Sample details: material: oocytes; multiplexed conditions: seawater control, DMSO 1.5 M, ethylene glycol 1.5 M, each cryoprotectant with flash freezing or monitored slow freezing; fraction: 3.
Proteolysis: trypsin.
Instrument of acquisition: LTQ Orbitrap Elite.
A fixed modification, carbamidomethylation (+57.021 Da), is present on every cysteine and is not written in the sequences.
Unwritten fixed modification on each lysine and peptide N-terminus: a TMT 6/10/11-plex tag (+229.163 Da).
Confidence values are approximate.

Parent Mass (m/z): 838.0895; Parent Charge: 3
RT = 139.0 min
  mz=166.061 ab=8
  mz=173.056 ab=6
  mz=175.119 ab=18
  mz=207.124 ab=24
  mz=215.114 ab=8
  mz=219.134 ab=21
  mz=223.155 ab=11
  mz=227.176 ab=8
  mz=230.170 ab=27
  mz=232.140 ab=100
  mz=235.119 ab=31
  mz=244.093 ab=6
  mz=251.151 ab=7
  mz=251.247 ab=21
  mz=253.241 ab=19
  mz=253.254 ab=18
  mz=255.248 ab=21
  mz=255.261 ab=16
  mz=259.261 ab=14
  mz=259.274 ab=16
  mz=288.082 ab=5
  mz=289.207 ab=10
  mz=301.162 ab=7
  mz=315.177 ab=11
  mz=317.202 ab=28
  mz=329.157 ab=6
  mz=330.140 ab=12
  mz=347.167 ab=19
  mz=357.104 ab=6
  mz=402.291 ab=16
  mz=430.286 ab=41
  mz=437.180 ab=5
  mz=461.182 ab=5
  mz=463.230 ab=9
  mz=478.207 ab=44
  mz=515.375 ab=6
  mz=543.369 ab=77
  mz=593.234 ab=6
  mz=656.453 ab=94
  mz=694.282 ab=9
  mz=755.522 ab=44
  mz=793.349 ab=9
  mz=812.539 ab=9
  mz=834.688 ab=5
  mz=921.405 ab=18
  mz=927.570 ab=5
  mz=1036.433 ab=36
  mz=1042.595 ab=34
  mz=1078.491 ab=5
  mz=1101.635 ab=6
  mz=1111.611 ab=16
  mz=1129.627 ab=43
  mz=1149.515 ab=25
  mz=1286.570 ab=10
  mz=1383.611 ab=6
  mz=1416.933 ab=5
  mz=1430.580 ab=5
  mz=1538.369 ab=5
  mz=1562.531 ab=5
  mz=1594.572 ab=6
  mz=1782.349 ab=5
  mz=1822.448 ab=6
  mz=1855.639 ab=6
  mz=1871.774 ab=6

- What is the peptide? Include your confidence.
  SILLVGDDSPHIDQVTDMN(+0.98)GR
Probability: 99%
Other candidates: none close

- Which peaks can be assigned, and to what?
  232.140 (y2), 656.453 (b4), 543.369 (b3), 478.207 (y4), 755.522 (b5), 1129.627 (b9), 430.286 (b2), 1036.433 (y9), 1042.595 (b8), 235.119 (int PH), 317.202 (b1), 230.170 (tag ion), 1149.515 (y10), 207.124 (int PH-CO), 347.167 (y3), 921.405 (y8), 175.119 (y1), 402.291 (a2), 1111.611 (b9-H2O), 330.140 (y3-NH3), 223.155 (int HI-CO), 289.207 (a1), 1286.570 (y11), 812.539 (b6), 694.282 (y6), 463.230 (int PHID), 793.349 (y7), 215.114 (y2-NH3), 227.176 (int IL), 251.151 (int HI), 173.056 (int GD), 1101.635 (a9), 593.234 (y5), 244.093 (int DQ), 515.375 (a3), 329.157 (y3-H2O), 437.180 (int DSPH), 461.182 (y4-NH3), 288.082 (int GDD), 927.570 (b7)

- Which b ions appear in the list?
  b1, b2, b3, b4, b5, b6, b7, b8 and b9.

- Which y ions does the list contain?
  y1, y2, y3, y4, y5, y6, y7, y8, y9, y10 and y11.